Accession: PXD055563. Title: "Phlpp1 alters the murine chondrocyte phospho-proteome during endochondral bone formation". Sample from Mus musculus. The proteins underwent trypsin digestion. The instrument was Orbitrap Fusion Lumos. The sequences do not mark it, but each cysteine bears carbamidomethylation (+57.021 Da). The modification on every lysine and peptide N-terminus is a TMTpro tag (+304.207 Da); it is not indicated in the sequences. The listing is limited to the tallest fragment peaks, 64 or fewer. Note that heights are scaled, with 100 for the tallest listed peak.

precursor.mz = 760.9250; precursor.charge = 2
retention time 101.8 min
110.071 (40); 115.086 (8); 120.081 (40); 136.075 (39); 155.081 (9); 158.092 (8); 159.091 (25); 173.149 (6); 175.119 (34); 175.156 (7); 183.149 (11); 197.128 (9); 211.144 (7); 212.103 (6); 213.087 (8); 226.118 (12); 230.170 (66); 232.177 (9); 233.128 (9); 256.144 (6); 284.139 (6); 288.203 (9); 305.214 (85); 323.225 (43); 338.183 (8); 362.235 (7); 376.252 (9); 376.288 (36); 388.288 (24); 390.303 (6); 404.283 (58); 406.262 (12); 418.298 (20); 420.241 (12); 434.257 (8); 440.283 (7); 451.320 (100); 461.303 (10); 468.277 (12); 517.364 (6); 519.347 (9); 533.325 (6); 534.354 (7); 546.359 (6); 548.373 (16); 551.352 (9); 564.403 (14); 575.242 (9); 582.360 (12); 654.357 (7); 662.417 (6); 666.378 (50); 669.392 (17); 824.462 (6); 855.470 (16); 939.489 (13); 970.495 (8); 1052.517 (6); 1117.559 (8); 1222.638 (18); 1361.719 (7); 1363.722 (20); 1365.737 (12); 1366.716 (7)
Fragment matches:
451.320,y1
305.214,cleaved tag
404.283,b1
666.378,b3
120.081,immonium F
376.288,a1
159.091,immonium W
669.392,y3
855.470,y4
939.489,b5
582.360,y2
551.352,b2
1117.559,y6
970.495,y5
1052.517,b6-H2O
Call: VFDWSMK
Confidence: 0.99
Mods: only the fixed ones
Formula: C59[13C]14H111N11[15N]4O17S
Mass error: +0.0 ppm
Explained intensity: 43%
Cleavages seen: 6 of 6
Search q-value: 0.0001
Source protein: Pogo transposable element with ZNF domain (Pogz, Q8BZH4)
Protein positions: 861-867
Neutral mass: 1519.835 Da